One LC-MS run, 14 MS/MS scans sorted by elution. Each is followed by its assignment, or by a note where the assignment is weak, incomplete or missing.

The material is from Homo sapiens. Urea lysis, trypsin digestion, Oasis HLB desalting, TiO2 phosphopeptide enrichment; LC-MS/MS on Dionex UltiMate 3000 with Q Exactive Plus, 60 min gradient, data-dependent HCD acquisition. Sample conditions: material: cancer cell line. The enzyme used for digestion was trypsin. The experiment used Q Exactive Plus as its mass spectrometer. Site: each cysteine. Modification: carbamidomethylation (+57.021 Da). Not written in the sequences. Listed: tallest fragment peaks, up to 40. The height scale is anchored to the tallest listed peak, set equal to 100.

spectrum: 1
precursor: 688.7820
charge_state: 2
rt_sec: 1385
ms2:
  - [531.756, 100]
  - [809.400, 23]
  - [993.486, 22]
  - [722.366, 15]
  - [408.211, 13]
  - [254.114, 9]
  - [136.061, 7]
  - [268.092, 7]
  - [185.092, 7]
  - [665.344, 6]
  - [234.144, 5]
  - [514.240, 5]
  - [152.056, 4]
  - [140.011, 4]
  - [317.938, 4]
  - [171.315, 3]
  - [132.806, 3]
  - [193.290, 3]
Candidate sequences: {"DTS[Phospho]PSSGSAVSSSK": "good"}
Elemental formula: C50H86N15O28P; Theoretical neutral mass: 1375.5504 Da; Explained intensity: 80%; Bonds covered: 6 of 13; Protein: Periphilin-1 (PPHLN1, Q8NEY8); Protein's organism: Homo sapiens
Identified fragments: 531.756 = y12-H3PO4++; 809.400 = y9; 993.486 = y11; 722.366 = y8; 408.211 = y4; 185.092 = int(PS); 665.344 = y7; 234.144 = y2

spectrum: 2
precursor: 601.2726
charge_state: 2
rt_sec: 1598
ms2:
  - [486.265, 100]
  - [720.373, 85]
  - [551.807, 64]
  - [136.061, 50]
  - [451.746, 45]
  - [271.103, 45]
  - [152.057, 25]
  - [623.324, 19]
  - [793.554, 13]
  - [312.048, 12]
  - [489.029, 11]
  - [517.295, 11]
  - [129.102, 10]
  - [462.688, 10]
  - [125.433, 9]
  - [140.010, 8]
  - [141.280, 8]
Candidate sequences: {"SNS[Phospho]LPHPAGGGK": "fair", "S[Phospho]NSLPHPAGGGK": "speculative"}
Protein: Dystrophia myotonica WD repeat-containing protein (DMWD, Q09019); Protein's organism: Homo sapiens
Identified fragments for the first candidate: 486.265 = y6; 720.373 = y8; 451.746 = y10-H3PO4++; 271.103 = b3-H3PO4; 623.324 = y7; 129.102 = y1-H2O; 462.688 = b9-NH3++

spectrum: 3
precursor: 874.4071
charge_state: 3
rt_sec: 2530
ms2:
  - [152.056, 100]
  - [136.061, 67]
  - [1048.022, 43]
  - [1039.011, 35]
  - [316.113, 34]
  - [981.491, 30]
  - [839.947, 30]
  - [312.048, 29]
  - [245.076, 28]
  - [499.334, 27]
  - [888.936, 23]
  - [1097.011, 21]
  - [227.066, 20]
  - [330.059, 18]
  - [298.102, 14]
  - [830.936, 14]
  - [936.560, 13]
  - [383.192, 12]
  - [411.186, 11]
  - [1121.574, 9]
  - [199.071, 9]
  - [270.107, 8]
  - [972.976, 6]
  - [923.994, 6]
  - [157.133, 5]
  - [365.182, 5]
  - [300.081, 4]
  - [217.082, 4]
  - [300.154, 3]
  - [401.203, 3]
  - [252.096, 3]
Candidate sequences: {"EDALDDSVSSSSVHASPLASS[Phospho]PVRK": "fair", "EDALDDSVSSSSVHASPLAS[Phospho]SPVRK": "speculative"}
Identified fragments for the first candidate: 1048.022 = y21-H3PO4++; 316.113 = b3; 839.947 = y17-H3PO4++; 245.076 = b2; 499.334 = y4; 888.936 = y17++; 1097.011 = y21++; 227.066 = b2-H2O; 298.102 = b3-H2O; 936.560 = y9-H3PO4; 411.186 = b4-H2O; 1121.574 = y10; 972.976 = y19-H2O++; 217.082 = a2; 300.154 = int(DAL)

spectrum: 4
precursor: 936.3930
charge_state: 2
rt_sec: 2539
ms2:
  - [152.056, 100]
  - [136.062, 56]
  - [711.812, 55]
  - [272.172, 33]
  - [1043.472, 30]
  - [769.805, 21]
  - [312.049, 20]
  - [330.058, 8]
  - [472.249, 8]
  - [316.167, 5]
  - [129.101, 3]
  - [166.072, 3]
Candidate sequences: {"FSVPSGSS[Phospho]PGSQSDAEPR": "tentative", "FSVPSGS[Phospho]SPGSQSDAEPR": "speculative", "FSVPS[Phospho]GSSPGSQSDAEPR": "speculative"}
Identified fragments for the first candidate: 272.172 = y2; 1043.472 = y10; 769.805 = y15++; 472.249 = y4; 316.167 = b3-H2O

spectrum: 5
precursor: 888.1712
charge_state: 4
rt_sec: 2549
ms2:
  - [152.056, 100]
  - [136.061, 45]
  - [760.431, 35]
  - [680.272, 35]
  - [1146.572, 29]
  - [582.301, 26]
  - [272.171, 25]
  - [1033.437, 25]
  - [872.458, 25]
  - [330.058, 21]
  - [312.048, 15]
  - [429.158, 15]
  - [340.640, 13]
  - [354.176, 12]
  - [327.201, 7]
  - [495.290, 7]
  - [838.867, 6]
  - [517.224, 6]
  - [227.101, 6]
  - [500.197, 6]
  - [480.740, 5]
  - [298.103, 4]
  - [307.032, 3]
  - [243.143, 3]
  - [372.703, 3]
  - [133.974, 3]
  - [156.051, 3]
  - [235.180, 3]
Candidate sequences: {"EDAAPTKPAPPAPPPPQNLQPESDAPQQPGSS[Phospho]PR": "tentative", "EDAAPTKPAPPAPPPPQNLQPESDAPQQPGS[Phospho]SPR": "speculative"}
Identified fragments for the first candidate: 680.272 = y6; 1146.572 = b12; 582.301 = y6-H3PO4; 272.171 = y2; 1033.437 = y9; 429.158 = int(PESD); 340.640 = y6++; 354.176 = int(PQQ); 327.201 = int(PTK); 495.290 = int(PTKPA); 517.224 = y9++; 500.197 = int(PESDA); 480.740 = b10-H2O++; 298.103 = b3-H2O

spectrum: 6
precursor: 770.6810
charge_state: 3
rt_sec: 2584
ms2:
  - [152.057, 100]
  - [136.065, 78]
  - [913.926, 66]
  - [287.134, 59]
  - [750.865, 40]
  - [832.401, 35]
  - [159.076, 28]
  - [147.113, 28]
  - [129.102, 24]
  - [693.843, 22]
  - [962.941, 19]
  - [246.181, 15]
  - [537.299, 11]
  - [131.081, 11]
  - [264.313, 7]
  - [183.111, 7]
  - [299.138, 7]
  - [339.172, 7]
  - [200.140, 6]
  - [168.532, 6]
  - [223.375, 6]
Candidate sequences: {"TGQVYYNT[Phospho]DDEREGGSVLVK": "fair", "TGQVYYNTDDEREGGS[Phospho]VLVK": "speculative"}
Protein: Grainyhead-like protein 2 homolog (GRHL2, Q6ISB3); Protein's organism: Homo sapiens
Identified fragments for the first candidate: 913.926 = y16-H3PO4++; 287.134 = b3; 750.865 = y14-H3PO4++; 832.401 = y15-H3PO4++; 159.076 = b2; 147.113 = y1; 129.102 = y1-H2O; 693.843 = y13-H3PO4++; 246.181 = y2; 537.299 = y10++; 131.081 = a2

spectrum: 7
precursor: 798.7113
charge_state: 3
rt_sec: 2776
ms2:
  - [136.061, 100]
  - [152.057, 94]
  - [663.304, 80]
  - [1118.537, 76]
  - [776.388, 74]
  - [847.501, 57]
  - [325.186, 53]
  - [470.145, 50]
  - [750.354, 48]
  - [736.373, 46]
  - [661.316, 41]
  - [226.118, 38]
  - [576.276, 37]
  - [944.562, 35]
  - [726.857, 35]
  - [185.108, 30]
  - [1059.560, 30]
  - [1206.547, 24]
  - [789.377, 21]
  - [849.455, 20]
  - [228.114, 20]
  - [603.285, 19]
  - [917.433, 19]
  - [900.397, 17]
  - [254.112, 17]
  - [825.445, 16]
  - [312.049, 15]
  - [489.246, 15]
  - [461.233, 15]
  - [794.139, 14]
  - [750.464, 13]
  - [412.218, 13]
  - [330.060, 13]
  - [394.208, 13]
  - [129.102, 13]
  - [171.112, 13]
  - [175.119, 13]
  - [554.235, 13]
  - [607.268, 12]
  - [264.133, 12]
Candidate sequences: {"LGSTAPQVLSTSS[Phospho]PAQQAENEAK": "speculative", "LGSTAPQVLSTS[Phospho]SPAQQAENEAK": "speculative", "LGSTAPQVLS[Phospho]TSSPAQQAENEAK": "speculative"}
Identified fragments for the first candidate: 661.316 = y6; 789.377 = y7; 917.433 = y8; 900.397 = y8-NH3; 461.233 = y4; 412.218 = b5-H2O; 129.102 = y1-H2O; 171.112 = b2

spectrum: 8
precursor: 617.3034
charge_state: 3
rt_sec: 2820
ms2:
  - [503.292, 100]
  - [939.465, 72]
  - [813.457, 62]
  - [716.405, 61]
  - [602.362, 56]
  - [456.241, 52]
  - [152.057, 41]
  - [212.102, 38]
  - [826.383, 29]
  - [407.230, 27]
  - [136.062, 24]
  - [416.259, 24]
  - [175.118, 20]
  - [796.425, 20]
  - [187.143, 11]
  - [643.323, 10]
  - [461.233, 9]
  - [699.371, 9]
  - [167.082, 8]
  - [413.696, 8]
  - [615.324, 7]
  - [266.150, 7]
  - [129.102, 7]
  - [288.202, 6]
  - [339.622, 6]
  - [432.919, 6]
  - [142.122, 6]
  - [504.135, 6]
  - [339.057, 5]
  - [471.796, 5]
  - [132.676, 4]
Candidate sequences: {"LT[Phospho]QYHGGSLPNVSQLR": "tentative", "LTQYHGGS[Phospho]LPNVSQLR": "tentative"}
Protein: CREB-regulated transcription coactivator 3 (CRTC3, Q6UUV7); Protein's organism: Homo sapiens
Identified fragments for the first candidate: 503.292 = y4; 939.465 = b9-H3PO4; 813.457 = y7; 716.405 = y6; 602.362 = y5; 212.102 = int(PN); 826.383 = b8-H3PO4; 407.230 = y7++; 416.259 = y3; 175.118 = y1; 796.425 = y7-NH3; 699.371 = y6-NH3; 413.696 = b8-H3PO4++; 288.202 = y2

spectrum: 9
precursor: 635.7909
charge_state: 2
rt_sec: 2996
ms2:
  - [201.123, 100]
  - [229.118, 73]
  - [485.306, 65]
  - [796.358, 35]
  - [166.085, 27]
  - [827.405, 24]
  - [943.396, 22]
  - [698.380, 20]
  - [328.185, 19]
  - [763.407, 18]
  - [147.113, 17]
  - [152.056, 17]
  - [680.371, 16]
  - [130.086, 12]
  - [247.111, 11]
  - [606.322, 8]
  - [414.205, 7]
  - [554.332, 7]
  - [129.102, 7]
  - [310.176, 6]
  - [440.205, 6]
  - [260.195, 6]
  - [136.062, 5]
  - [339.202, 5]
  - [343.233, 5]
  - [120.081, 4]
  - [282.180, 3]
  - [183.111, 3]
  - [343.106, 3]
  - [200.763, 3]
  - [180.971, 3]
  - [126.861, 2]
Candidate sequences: {"DLVM[Oxidation]GSS[Phospho]PQLK": "good"}
Elemental formula: C50H88N13O21PS; Theoretical neutral mass: 1269.5676 Da; Explained intensity: 72%; Bonds covered: 6 of 10; Protein: Ankyrin repeat domain-containing protein SOWAHC (SOWAHC, Q53LP3); Protein's organism: Homo sapiens
Identified fragments: 201.123 = a2; 229.118 = b2; 485.306 = y4; 796.358 = y7; 943.396 = y8; 698.380 = y7-H3PO4; 328.185 = b3; 147.113 = y1; 130.086 = y1-NH3; 247.111 = int(VM[Oxidation]); 554.332 = y5-H3PO4; 129.102 = y1-H2O; 310.176 = b3-H2O; 260.195 = y2; 339.202 = int(PQL)

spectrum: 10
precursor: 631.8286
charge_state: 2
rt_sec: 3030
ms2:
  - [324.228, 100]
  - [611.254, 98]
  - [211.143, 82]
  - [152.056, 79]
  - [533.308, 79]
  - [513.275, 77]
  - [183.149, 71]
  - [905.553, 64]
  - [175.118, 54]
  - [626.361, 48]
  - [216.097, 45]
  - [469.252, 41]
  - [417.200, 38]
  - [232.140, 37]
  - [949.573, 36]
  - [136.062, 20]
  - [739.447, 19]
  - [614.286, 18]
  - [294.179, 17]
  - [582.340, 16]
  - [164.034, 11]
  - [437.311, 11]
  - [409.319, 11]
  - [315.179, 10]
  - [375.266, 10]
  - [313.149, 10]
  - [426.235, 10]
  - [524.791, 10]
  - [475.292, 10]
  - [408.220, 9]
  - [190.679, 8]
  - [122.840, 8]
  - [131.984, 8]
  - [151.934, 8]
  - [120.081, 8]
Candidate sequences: {"SQPLLIPTT[Phospho]GR": "fair", "SQPLLIPT[Phospho]TGR": "speculative"}
Protein: Growth factor receptor-bound protein 7 (GRB7, Q14451); Protein's organism: Homo sapiens
Identified fragments for the first candidate: 324.228 = int(PLL); 611.254 = y5; 513.275 = y5-H3PO4; 175.118 = y1; 626.361 = y6-H3PO4; 216.097 = b2; 232.140 = y2; 949.573 = y9-H3PO4; 739.447 = y7-H3PO4; 437.311 = int(PLLI); 315.179 = y3-H3PO4; 313.149 = b3; 426.235 = b4; 475.292 = y9-H3PO4++; 408.220 = b4-H2O

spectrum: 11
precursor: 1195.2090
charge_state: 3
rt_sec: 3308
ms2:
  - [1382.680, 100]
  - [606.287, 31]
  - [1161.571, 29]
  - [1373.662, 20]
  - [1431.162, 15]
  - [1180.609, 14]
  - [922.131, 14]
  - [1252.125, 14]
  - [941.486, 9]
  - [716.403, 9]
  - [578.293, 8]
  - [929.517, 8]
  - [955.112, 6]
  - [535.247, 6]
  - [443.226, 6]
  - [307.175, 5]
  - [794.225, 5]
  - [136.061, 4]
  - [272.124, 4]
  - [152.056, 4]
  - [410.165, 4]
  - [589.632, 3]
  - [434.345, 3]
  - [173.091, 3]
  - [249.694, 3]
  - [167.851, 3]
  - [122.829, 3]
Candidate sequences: {"AEASS[Phospho]PVPYLS[Phospho]PETNPASSTSAVNHNVNLTNVR": "tentative", "AEAS[Phospho]SPVPYLS[Phospho]PETNPASSTSAVNHNVNLTNVR": "speculative"}
Identified fragments for the first candidate: 1382.680 = y26-H3PO4++; 1161.571 = y22++; 1180.609 = y10; 716.403 = y6; 929.517 = y8; 443.226 = int(NLTN); 272.124 = b3; 173.091 = a2

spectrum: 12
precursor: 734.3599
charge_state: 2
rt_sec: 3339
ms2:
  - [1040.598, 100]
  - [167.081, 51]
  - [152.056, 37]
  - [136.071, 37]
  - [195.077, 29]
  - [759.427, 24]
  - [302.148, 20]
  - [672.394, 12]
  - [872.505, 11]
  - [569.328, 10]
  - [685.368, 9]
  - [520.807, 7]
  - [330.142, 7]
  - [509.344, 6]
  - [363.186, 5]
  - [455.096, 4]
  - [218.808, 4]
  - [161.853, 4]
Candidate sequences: {"YS[Phospho]PPAISPLVSEK": "good"}
Elemental formula: C64H103N14O23P; Theoretical neutral mass: 1466.7058 Da; Explained intensity: 49%; Bonds covered: 6 of 12; Protein: Ubiquitin carboxyl-terminal hydrolase 10 (USP10, Q14694); Protein's organism: Homo sapiens
Identified fragments: 1040.598 = y10; 759.427 = y7; 672.394 = y6; 872.505 = y8; 569.328 = y11++; 685.368 = parent-H3PO4++; 520.807 = y10++; 330.142 = b3-H3PO4; 363.186 = y3

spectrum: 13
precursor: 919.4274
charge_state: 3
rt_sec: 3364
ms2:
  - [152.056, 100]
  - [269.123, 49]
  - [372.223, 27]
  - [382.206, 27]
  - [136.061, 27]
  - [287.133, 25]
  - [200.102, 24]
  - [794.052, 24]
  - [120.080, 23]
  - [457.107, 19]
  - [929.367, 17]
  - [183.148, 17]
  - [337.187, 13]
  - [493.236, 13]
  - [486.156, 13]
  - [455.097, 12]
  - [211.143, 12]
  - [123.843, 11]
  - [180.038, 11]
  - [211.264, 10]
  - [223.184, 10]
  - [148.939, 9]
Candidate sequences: {"AQSLPSDQPVGTFSPLTTSDTSS[Phospho]PQK": "tentative", "AQSLPSDQPVGTFSPLTTSDTS[Phospho]SPQK": "speculative"}
Identified fragments for the first candidate: 269.123 = b3-H2O; 372.223 = y3; 382.206 = b4-H2O; 287.133 = b3; 200.102 = b2; 120.080 = imm(F); 929.367 = y8

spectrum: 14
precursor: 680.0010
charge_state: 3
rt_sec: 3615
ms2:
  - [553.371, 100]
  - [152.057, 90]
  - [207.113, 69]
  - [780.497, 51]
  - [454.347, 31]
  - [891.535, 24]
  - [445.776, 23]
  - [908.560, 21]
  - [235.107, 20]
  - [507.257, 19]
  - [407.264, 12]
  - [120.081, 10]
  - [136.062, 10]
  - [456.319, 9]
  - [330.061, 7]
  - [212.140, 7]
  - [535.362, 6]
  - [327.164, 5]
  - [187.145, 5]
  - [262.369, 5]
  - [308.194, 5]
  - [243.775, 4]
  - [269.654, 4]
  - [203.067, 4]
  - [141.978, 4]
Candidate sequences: {"SFSDSS[Phospho]PQTIQGGLPPLVK": "tentative", "SFSDS[Phospho]SPQTIQGGLPPLVK": "speculative", "SFS[Phospho]DSSPQTIQGGLPPLVK": "speculative"}
Protein: Paraneoplastic antigen-like protein 5 (PNMA5, Q96PV4); Protein's organism: Homo sapiens
Identified fragments for the first candidate: 553.371 = y5; 207.113 = a2; 780.497 = y8; 891.535 = y9-NH3; 908.560 = y9; 235.107 = b2; 407.264 = int(PPLV); 120.081 = imm(F); 456.319 = y4; 327.164 = int(PQT); 203.067 = int(SD)